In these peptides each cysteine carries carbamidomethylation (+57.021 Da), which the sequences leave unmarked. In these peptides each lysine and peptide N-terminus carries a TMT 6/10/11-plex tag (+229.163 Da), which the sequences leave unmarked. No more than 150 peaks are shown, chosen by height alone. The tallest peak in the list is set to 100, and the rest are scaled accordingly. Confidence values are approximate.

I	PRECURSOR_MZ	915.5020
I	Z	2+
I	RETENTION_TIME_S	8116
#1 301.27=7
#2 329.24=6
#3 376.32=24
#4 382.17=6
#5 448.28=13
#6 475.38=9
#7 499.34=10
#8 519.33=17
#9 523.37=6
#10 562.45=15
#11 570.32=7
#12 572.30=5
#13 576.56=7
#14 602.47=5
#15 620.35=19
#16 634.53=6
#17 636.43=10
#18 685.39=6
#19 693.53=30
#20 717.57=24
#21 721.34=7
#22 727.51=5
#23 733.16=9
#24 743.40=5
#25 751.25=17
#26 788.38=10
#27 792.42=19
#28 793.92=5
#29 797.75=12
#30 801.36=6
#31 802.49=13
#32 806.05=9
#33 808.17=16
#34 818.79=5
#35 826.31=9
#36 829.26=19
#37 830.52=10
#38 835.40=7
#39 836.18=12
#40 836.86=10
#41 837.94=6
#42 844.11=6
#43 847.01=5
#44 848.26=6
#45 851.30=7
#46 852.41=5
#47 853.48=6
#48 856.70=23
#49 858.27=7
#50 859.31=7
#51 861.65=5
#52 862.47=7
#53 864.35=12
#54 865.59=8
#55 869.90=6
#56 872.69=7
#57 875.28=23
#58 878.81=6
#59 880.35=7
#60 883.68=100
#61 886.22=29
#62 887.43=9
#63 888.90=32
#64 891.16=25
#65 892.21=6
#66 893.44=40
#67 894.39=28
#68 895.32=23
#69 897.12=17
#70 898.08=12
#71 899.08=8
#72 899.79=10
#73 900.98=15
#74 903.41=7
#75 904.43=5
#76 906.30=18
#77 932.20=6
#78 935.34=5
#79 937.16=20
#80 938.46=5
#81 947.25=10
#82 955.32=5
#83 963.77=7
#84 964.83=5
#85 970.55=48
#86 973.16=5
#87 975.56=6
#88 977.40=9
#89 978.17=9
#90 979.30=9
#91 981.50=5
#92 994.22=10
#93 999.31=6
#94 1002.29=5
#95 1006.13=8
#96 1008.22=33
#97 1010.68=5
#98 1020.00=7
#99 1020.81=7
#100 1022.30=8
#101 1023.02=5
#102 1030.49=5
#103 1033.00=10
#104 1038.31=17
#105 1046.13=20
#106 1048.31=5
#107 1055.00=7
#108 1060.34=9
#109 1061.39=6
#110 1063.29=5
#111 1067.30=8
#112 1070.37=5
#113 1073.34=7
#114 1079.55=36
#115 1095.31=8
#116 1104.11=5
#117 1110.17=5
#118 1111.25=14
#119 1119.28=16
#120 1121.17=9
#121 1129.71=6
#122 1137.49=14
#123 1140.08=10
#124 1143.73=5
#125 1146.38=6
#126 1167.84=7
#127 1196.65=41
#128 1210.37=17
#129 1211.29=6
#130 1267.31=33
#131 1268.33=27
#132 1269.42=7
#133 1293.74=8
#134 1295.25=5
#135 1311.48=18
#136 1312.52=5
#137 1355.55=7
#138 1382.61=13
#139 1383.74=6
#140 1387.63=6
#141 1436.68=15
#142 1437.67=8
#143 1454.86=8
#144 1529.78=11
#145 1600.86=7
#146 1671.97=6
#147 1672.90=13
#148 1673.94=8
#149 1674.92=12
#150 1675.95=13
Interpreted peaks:
ion	m/z
y1	376.32
y2	475.38
y3	562.45
y4	693.53
y5	792.42
y6	893.44
y8	1079.55
y9	1210.37
y10	1311.48
y11	1382.61
y12	1529.78
b1	301.27
b2	448.28
b3	519.33
b4	620.35
b5	751.25
b6	808.17
b8	1038.31
b9	1137.49
b11	1355.55
b12	1454.86
b12-H2O	1436.68
prec-H2O++	906.30
y6 isotope	894.39
y9 isotope	1211.29
y10 isotope	1312.52
y11 isotope	1383.74
b12-H2O isotope	1437.67
Candidate: AFATMGETVMSVK, 99%
Modified residues: only the fixed ones
Calculated mass: 1828.9833 Da
Mass error: +3.4 ppm
Bond coverage: 12 of 12
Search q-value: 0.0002
Protein's organism: Homo sapiens
Order not fixed by the main ion series: none

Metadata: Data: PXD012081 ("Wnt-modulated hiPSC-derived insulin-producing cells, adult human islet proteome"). The sample was prepared from Homo sapiens. Sample details: run type: fraction series; material: hiPSC-derived pancreatic endocrine cells and adult pancreatic islets (mixed in TMT pool); extract: basic pH reversed-phase peptide fraction. Protease for the digest: trypsin. The instrument was Orbitrap Fusion, and the fragmentation method was CID. Fragment tolerance: 0.5 m/z.